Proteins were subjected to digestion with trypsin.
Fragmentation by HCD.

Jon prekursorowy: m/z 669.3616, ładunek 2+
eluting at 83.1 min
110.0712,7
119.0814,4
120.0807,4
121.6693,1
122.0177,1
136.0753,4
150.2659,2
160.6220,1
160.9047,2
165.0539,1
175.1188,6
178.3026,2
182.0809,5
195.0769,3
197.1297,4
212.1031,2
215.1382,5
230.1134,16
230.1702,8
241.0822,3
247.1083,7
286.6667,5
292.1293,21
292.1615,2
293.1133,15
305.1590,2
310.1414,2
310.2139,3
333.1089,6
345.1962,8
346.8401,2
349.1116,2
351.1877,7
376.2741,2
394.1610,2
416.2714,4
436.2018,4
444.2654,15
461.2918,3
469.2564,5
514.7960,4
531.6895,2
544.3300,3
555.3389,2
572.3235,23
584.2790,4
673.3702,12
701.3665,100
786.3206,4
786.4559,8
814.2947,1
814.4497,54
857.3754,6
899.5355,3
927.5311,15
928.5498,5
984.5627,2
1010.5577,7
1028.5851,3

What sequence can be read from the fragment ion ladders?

Taking the precursor at m/z 669.3616 with its charge of 2+, we get a neutral mass of 1336.709 Da.

For the b series, read from the N-terminus and start from a proton (1.007):
b1 345.1962: +344.1889 = D with the terminal +229.16
b2 444.2654: +99.0692 = V
b3 572.3235: +128.0581 = Q
b4 701.3665: +129.0430 = E
b5 814.4497: +113.0832 = L/I
b6 927.5311: +113.0814 = L/I
b7 1028.5851: +101.0540 = T
From the final b ion to the whole peptide (MH+ minus water): 291.12 = a gap that may be Q + Y (this step gives no order)

Putting the steps together: [+229.1629]-DVQELLT<291.12>. This is not a full sequence. Read L as L or I.

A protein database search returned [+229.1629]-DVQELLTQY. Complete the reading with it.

The gap of 291.12 is QY, calculated 291.122.
Peptide mass: 1336.708 Da (calculated).

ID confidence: confident, 99%
Peak identities: 136.0753 [imm(Y)], 182.0809 [y1], 197.1297 [internal-LT-H2O], 212.1031 [internal-TQ-H2O], 215.1382 [internal-LT], 230.1134 [internal-TQ], 230.1702 [tag ion], 292.1293 [y2-H2O], 293.1133 [y2-NH3], 310.1414 [y2], 345.1962 [b1], 394.1610 [y3-NH3], 416.2714 [a2], 444.2654 [b2], 544.3300 [a3], 572.3235 [b3], 673.3702 [a4], 701.3665 [b4], 786.4559 [a5], 814.4497 [b5], 899.5355 [a6], 927.5311 [b6], 1028.5851 [b7]